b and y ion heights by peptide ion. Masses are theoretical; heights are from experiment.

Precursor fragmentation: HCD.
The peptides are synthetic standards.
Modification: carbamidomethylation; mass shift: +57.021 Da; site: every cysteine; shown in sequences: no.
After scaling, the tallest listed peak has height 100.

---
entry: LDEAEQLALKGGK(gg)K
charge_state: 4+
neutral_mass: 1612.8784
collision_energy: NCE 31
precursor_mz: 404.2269
peaks:
  147.113: 20.0  # y1
  223.640: 1.0  # y3++
  229.118: 54.0  # b2
  272.508: 2.0  # y7+++
  310.203: 1.0  # y8+++
  316.198: 34.0  # y5++
  358.161: 36.0  # b3
  372.740: 28.0  # y6++
  389.251: 11.0  # y2
  408.259: 70.0  # y7++
  429.198: 31.0  # b4
  446.272: 26.0  # y3
  464.801: 54.0  # y8++
  503.294: 100.0  # y4
  528.830: 11.0  # y9++
  558.241: 14.0  # b5
  593.351: 7.0  # y10++
  628.870: 18.0  # y11++
  631.389: 56.0  # y5
  686.299: 7.0  # b6
  744.473: 18.0  # y6
  815.510: 14.0  # y7
  928.594: 4.0  # y8

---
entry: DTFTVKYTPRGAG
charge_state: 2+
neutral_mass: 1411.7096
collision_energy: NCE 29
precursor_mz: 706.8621
peaks:
  217.082: 14.0  # b2
  364.150: 12.0  # b3
  425.233: 14.0  # y8++
  457.252: 22.0  # y5
  465.198: 33.0  # b4
  474.767: 8.0  # y9++
  525.291: 23.0  # y10++
  558.299: 35.0  # y6
  564.266: 6.0  # b5
  598.825: 31.0  # y11++
  605.317: 6.0  # b10++
  649.349: 32.0  # y12++
  669.346: 3.0  # b12++
  721.363: 100.0  # y7
  849.458: 96.0  # y8
  855.425: 9.0  # b7
  948.526: 33.0  # y9
  956.472: 5.0  # b8
  1049.574: 21.0  # y10
  1196.642: 5.0  # y11

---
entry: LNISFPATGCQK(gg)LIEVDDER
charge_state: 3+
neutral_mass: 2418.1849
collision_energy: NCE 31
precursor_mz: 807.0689
peaks:
  175.119: 5.0  # y1
  228.134: 71.0  # b2
  304.162: 25.0  # y2
  341.218: 8.0  # b3
  419.188: 8.0  # y3
  428.250: 5.0  # b4
  534.215: 11.0  # y4
  575.319: 3.0  # b5
  615.820: 1.0  # y9++
  633.284: 13.0  # y5
  679.849: 1.0  # y10++
  759.865: 2.0  # y11++
  762.326: 32.0  # y6
  788.375: 3.0  # y12++
  838.899: 9.0  # y13++
  874.418: 5.0  # y14++
  875.411: 26.0  # y7
  922.944: 100.0  # y15++
  988.495: 18.0  # y8
  996.478: 18.0  # y16++
  1039.994: 10.0  # y17++
  1096.536: 3.0  # y18++
  1230.632: 5.0  # y9
  1358.691: 2.0  # y10
  1518.722: 2.0  # y11
  1575.743: 4.0  # y12
  1676.791: 2.0  # y13
  1747.828: 1.0  # y14

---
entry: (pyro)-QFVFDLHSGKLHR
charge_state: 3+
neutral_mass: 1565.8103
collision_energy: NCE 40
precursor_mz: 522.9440
peaks:
  175.119: 34.0  # y1
  259.108: 6.0  # b2
  312.178: 14.0  # y2
  349.209: 6.0  # y6++
  358.176: 5.0  # b3
  417.738: 65.0  # y7++
  425.262: 15.0  # y3
  474.280: 29.0  # y8++
  531.794: 25.0  # y9++
  553.357: 6.0  # y4
  605.328: 34.0  # y10++
  610.378: 36.0  # y5
  654.862: 4.0  # y11++
  697.410: 100.0  # y6
  834.469: 25.0  # y7
  947.553: 4.0  # y8
  1062.580: 3.0  # y9